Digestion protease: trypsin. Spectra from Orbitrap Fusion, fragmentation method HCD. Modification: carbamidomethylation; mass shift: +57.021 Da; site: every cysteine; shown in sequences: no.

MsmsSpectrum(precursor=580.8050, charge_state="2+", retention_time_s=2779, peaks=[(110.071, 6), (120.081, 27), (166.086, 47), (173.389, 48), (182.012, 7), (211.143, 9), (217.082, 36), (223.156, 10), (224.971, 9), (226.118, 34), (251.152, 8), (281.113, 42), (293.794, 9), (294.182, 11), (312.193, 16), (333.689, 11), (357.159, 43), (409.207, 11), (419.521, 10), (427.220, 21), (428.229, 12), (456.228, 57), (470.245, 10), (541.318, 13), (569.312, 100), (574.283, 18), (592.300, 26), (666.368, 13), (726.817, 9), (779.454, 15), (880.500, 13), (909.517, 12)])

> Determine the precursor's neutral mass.
M = (m/z − 1.00728) × 2 = 1159.595 Da.

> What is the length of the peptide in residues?
10 residues long.

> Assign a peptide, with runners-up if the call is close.
PQMVLPLTDF - 0.99

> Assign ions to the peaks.
166.09 [y1] | 281.11 [y2] | 592.30 [y5] | 226.12 [b2] | 357.16 [b3] | 456.23 [b4] | 569.31 [b5] | 666.37 [b6] | 779.45 [b7] | 880.50 [b8] | 574.28 [y5-H2O] | 541.32 [a5] | 211.14 [internal LP] | 217.08 [internal TD] | 294.18 [internal PLT-H2O] | 312.19 [internal PLT] | 427.22 [internal PLTD] | 120.08 [immonium F]

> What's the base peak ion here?
m/z 569.312 is b5: the first 5 residues (PQMVL), charge 1+.